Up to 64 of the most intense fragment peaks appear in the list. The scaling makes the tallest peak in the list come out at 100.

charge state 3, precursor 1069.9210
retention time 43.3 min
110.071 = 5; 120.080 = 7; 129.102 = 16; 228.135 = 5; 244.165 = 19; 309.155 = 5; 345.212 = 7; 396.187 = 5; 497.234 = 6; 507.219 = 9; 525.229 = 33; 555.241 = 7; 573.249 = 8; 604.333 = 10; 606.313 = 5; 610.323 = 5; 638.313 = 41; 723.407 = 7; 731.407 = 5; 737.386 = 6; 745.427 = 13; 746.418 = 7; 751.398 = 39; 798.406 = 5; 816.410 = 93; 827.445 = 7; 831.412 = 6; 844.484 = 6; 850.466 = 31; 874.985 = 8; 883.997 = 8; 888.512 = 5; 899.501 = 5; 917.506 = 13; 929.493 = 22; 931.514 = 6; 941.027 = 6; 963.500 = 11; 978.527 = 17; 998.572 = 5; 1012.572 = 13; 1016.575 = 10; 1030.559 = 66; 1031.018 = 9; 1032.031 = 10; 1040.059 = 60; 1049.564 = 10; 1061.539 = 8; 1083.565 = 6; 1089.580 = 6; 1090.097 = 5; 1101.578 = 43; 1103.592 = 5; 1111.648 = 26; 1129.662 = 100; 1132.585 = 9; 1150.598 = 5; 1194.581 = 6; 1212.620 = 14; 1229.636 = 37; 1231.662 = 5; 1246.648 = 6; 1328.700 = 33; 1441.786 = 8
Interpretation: LGAFDKIATIVPPNSELIVQATLPDSTATPK
Confidence: secure
Elemental formula: C145H239N35O46 | Monoisotopic mass: 3206.7438 Da | Bond coverage: 14 of 30 | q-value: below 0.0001 | Protein match: HlyD family efflux transporter periplasmic adaptor subunit (Amuc_0694, B2UPZ6) | Species: Akkermansia muciniphila | Precursor neutral mass: 3206.741 Da | Residues the ladder does not order: L1-I7, A8-T9, P12-E16, A21-T22, P24-D25, S26-A28, P30-K31
Marked peaks:
ion	m/z
Imm-F	120.080
y1-H2O	129.102
int(VQ)	228.135
y2	244.165
int(PPN)	309.155
y3	345.212
int(PPNS)	396.187
int(PPNSE)	525.229
int(PDSTAT)	573.249
y6	604.333
y12-H2O^2+	606.313
int(PPNSEL)	638.313
b7	745.427
y8-H2O	798.406
y8	816.410
b16^2+	827.445
b17-H2O^2+	874.985
b17^2+	883.997
b9-H2O	899.501
b9	917.506
y9	929.493
b18-H2O^2+	931.514
b10-H2O	1012.572
y20^2+	1040.059
y11-H2O	1083.565
y21^2+	1089.580
y11	1101.578
b11-H2O	1111.648
b11	1129.662
y12-NH3	1212.620
y12	1229.636
y13	1328.700
y14	1441.786

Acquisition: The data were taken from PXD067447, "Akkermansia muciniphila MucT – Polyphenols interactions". Organism(s): Akkermansia muciniphila ATCC BAA-835. The sample: strain: MucT (ATCC BAA-835); material: cells; medium: basal medium; treatment: vehicle control; time: 21 h. Digested with trypsin. For these measurements the instrument was Orbitrap Exploris 480 and fragmentation was done by HCD.